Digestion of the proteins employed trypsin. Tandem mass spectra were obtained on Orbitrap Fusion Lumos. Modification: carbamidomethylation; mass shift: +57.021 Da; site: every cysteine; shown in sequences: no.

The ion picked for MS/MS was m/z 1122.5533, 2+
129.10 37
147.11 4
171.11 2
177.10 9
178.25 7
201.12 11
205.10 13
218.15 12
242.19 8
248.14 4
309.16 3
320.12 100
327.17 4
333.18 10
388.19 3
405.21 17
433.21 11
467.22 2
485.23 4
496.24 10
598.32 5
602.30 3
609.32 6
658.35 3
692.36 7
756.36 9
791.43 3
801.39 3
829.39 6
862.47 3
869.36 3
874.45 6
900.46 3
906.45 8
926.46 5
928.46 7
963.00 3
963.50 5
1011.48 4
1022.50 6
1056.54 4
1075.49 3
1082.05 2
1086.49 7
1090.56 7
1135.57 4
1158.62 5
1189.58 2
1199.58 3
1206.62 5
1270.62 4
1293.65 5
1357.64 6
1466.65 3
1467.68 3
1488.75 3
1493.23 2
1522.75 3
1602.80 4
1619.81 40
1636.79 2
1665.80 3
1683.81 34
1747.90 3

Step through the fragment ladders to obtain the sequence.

The 2+ precursor ion, m/z 1122.5533, has neutral mass 2243.092 Da.

From a start of water plus a proton (19.018), the y ions read from the C-terminal end:
y1 147.11: +128.09 = K
y2 218.15: +71.04 = A
y3 333.18: +115.03 = D
y4 496.24: +163.06 = Y
y5 609.32: +113.08 = L/I
y6 756.36: +147.04 = M(+15.99)
y8 926.46: +170.10 = a mass that would fit A + V, or G + L/I
y9 1086.49: +160.03 = C(+57.02)
y10 1199.58: +113.09 = L/I
y11 1270.62: +71.04 = A
y12 1357.64: +87.02 = S
y? 1683.81: +326.17 = a stretch that the mass alone does not identify
Gap from the last y ion to MH+: 560.29 = a stretch that the mass alone does not identify

b-ion series, N-terminus onward, starting at 1.007 (a proton):
b2 205.10: +204.09 = a mass that would fit F + G
b3 320.12: +115.02 = D
b4 433.21: +113.09 = L/I
b6 658.35: +225.14 = a mass that would fit K + P
b? 1158.62: +500.27 = a stretch that the mass alone does not identify
b? 1488.75: +330.13 = a stretch that the mass alone does not identify

b 433.21 plus y 1683.81 differs from the neutral mass plus two protons by 128.09 = K
b 658.35 plus y 1683.81 differs from the neutral mass plus two protons by 97.05 = P
b 658.35 plus y 1357.64 differs from the neutral mass plus two protons by 229.12 = a mass that would fit Q + T

These singly charged ions give only part of the sequence: [204.09 Da]DLKP[229.12 Da]SALC[170.10 Da]M(+15.99)LYDAK. Read L as L or I.

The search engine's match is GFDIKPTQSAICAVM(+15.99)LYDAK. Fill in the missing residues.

204.09 Da is GF, whose residues add up to 204.090.
229.12 Da is TQ, whose residues add up to 229.106.
170.10 Da is AV, whose residues add up to 170.106.
The whole peptide comes to 2243.097 Da, against 2243.092 measured.

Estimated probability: 99%
Fragment assignments: 147.11 (y1 +K); 218.15 (y2 +A); 333.18 (y3 +D); 496.24 (y4 +Y); 609.32 (y5 +L); 756.36 (y6 +M(+15.99)); 926.46 (y8 +AV); 1086.49 (y9 +C); 1199.58 (y10 +I); 1270.62 (y11 +A); 1357.64 (y12 +S); 1683.81 (y15 +PTQ); 906.45 (y16++ +K); 963.00 (y17++ +I); 205.10 (b2 +GF); 320.12 (b3 +D); 433.21 (b4 +I); 658.35 (b6 +KP); 1158.62 (b11); 1488.75 (b14 +CAV); 129.10 (y1-H2O); 201.12 (y2-NH3); 692.36 (y6-CH4SO); 791.43 (y7-CH4SO); 862.47 (y8-CH4SO); 1022.50 (y9-CH4SO); 1135.57 (y10-CH4SO); 1206.62 (y11-CH4SO); 1293.65 (y12-CH4SO); 1522.75 (y14-CH4SO); 1619.81 (y15-CH4SO); 1665.80 (y15-H2O); 1747.90 (y16-CH4SO); 874.45 (y16-CH4SO++); 177.10 (a2); 405.21 (a4); 1090.56 (precursor-CH4SO++); 171.11 (AV internal); 242.19 (IK internal); 309.16 (PTQ-H2O internal); 327.17 (PTQ internal); 388.19 (TQSA internal); 485.23 (PTQSA internal); 598.32 (PTQSAI internal); 963.50 (y17++ iso1)